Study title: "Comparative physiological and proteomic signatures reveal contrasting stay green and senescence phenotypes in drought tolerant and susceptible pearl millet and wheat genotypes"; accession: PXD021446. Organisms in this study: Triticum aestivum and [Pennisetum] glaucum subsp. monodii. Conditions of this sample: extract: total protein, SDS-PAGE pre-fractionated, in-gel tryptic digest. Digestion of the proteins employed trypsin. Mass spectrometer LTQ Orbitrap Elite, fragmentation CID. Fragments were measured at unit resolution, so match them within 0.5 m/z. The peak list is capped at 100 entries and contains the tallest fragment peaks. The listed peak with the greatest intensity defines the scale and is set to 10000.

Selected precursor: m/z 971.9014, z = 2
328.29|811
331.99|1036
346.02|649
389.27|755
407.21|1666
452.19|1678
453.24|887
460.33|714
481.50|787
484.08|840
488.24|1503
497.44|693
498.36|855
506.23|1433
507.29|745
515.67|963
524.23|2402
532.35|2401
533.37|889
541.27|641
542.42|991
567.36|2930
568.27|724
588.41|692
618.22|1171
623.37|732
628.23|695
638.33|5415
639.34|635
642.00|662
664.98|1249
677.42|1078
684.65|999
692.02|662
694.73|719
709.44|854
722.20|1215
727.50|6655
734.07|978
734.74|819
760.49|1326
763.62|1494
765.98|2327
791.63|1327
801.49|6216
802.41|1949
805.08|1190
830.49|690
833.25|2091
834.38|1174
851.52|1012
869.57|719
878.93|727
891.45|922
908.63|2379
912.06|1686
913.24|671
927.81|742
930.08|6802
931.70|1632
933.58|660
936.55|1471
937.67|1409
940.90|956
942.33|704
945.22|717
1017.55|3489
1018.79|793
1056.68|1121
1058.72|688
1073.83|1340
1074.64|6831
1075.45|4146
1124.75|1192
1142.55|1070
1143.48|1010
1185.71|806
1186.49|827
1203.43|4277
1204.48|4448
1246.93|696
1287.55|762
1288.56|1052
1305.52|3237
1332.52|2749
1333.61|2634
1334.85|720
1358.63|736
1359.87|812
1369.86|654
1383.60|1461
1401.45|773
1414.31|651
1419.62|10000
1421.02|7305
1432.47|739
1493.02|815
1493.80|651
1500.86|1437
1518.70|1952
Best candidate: SSSYVSEEGSEYADNYR [high]
Mods: none; Precursor mass error: +0.9 ppm; Explained intensity: 43%; From protein: Uncharacterized protein (CFC21_052013, A0A9R1G900); Protein positions: 230-246; Neutral mass: 1941.788 Da; Order not shown by the fragments: S1-Y4, S10-E11, N15-R17
Fragment matches: 452.19 [y3]; 567.36 [y4]; 638.33 [y5]; 801.49 [y6]; 1017.55 [y8]; 1074.64 [y9]; 1203.43 [y10]; 1332.52 [y11]; 1419.62 [y12]; 1518.70 [y13]; 524.23 [b5]; 869.57 [b8]; 1142.55 [b11]; 1305.52 [b12]; 1186.49 [y10-NH3]; 1401.45 [y12-H2O]; 407.21 [b4-H2O]; 506.23 [b5-H2O]; 722.20 [b7-H2O]; 851.52 [b8-H2O]; 1287.55 [b12-H2O]; 1358.63 [b13-H2O]; 568.27 [y4 13C]; 639.34 [y5 13C]; 802.41 [y6 13C]; 1075.45 [y9 13C]; 1333.61 [y11 13C]